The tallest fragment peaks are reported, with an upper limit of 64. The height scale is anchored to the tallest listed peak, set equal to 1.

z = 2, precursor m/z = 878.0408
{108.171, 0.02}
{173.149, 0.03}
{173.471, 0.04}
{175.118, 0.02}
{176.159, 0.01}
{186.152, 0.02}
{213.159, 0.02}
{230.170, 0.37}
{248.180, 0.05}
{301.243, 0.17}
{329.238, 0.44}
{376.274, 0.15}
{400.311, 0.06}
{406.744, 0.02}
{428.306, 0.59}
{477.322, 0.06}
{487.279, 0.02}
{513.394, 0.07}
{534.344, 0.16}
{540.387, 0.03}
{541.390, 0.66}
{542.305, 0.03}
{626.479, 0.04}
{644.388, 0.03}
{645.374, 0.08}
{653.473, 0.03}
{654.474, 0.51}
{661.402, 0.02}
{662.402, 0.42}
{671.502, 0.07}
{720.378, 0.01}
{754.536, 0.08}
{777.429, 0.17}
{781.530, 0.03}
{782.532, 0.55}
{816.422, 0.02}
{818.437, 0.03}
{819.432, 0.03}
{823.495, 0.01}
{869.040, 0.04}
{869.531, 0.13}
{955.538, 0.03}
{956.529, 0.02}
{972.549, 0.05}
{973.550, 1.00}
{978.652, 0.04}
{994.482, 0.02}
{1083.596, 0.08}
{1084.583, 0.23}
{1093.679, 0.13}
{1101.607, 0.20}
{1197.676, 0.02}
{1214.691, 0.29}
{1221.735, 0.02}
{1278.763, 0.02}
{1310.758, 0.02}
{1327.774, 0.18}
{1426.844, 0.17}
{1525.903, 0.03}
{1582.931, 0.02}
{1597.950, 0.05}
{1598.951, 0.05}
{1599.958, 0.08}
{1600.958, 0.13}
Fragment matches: 376.274 [y1]; 477.322 [y2]; 534.344 [y3]; 662.402 [y4]; 777.429 [y5]; 973.550 [y7]; 487.279 [y7^2]; 1101.607 [y8]; 1214.691 [y9]; 1327.774 [y10]; 1426.844 [y11]; 329.238 [b1]; 428.306 [b2]; 541.390 [b3]; 654.474 [b4]; 782.532 [b5]; 978.652 [b7]; 1093.679 [b8]; 1221.735 [b9]; 1278.763 [b10]; 644.388 [y4-18]; 645.374 [y4-17]; 955.538 [y7-18]; 956.529 [y7-17]; 1083.596 [y8-18]; 1084.583 [y8-17]; 542.305 [y8-18^2]; 1310.758 [y10-17]; 301.243 [a1]; 400.311 [a2]; 513.394 [a3]; 626.479 [a4]; 754.536 [a5]; 869.040 [precursor-18^2]; 869.531 [precursor-17^2]; 213.159 [VI internal]; 230.170 [cleaved tag]
Candidate sequences: {"[TMT6plex]-VVIIQPVDQGTK[TMT6plex]": "almost certain, 99%"}
Matched intensity: 89% | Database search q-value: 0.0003 | Protein match: 60S ribosomal protein L27 (CTHT_0002720, G0RZE9) | Position in protein: 22-33 | Protein's organism: Chaetomium thermophilum | Neutral mass: 1754.067 Da | Residues whose order the peaks leave open: P6-V7

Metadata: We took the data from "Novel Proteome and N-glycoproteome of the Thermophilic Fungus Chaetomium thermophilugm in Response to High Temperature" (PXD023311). Sample from Thermochaetoides thermophila. The sample: strain: CGMCC 3.17990; material: mycelium; medium: CCM medium; time: 3 days growth; temperature: 30, 50 and 55 °C mixed in one TMT set; fraction: 13. The proteins underwent trypsin digestion. Spectra from Q Exactive Plus, fragmentation method HCD.